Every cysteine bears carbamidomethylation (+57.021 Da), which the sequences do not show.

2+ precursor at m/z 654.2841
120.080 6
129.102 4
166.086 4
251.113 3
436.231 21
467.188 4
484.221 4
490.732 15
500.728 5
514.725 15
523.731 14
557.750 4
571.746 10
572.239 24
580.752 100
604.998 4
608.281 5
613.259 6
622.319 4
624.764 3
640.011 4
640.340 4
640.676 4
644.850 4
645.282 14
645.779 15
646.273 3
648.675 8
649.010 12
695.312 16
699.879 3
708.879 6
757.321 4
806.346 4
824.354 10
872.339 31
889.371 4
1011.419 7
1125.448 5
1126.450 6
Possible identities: {"[Gln->pyro-Glu]-QSERESGDRNF": 0.99}
Formula: C52H78N18O22
Monoisotopic mass: 1306.5538 Da
Intensity explained: 47%
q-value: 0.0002
From protein: Glutaminase kidney isoform, mitochondrial (GLS, O94925)
Position in protein: 379-389
Residues the ladder does not order: Q1-E3, G7-D8
Annotated peaks: 872.339 b8 | 436.231 y3 | 695.312 y6 | 645.779 p-H2O++ isotope | 514.725 b9++ | 490.732 y8++ | 645.282 p-H2O++ | 571.746 b10++ | 824.354 y7 | 1011.419 b9-NH3 | 120.080 imm(F) | 1126.450 b10-NH3 isotope | 613.259 b5 | 608.281 y5 | 1125.448 b10-NH3 | 467.188 b4-NH3 | 484.221 b4 | 166.086 y1 | 806.346 y7-H2O

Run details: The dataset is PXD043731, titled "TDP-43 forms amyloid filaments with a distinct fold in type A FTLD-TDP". Source organism: Homo sapiens. The digestion used chymotrypsin. The instrument was Orbitrap Eclipse, and the fragmentation method was HCD.